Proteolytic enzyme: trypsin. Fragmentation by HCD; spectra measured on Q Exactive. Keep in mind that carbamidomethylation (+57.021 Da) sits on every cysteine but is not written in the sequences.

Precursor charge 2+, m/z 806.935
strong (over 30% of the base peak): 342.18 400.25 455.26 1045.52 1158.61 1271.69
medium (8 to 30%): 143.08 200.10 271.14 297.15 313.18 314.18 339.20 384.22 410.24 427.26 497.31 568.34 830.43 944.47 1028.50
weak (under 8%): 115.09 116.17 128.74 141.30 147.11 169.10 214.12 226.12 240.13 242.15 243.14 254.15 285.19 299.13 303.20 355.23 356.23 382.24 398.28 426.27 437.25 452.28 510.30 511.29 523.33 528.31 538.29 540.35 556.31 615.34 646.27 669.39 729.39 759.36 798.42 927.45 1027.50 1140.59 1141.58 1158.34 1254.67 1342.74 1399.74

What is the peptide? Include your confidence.
#1 AAAGALITNTNSQPK[Formyl]K - 0.90

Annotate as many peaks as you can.
147.11: y1; 303.20: y2; 400.25: y3; 528.31: y4; 615.34: y5; 729.39: y6; 830.43: y7; 944.47: y8; 1045.52: y9; 1158.61: y10; 1271.69: y11; 1342.74: y12; 1399.74: y13; 143.08: b2; 214.12: b3; 271.14: b4; 342.18: b5; 455.26: b6; 568.34: b7; 669.39: b8; 285.19: y2-H2O; 382.24: y3-H2O; 510.30: y4-H2O; 511.29: y4-NH3; 927.45: y8-NH3; 1027.50: y9-H2O; 1028.50: y9-NH3; 1140.59: y10-H2O; 1141.58: y10-NH3; 1254.67: y11-NH3; 437.25: b6-H2O; 115.09: a2; 243.14: a4; 314.18: a5; 427.26: a6; 540.35: a7; 798.42: parent-NH3 2+; 200.10: int AAG; 226.12: int QP; 242.15: int GAL; 254.15: int PK[Formyl]; 313.18: int AGAL; 355.23: int GALI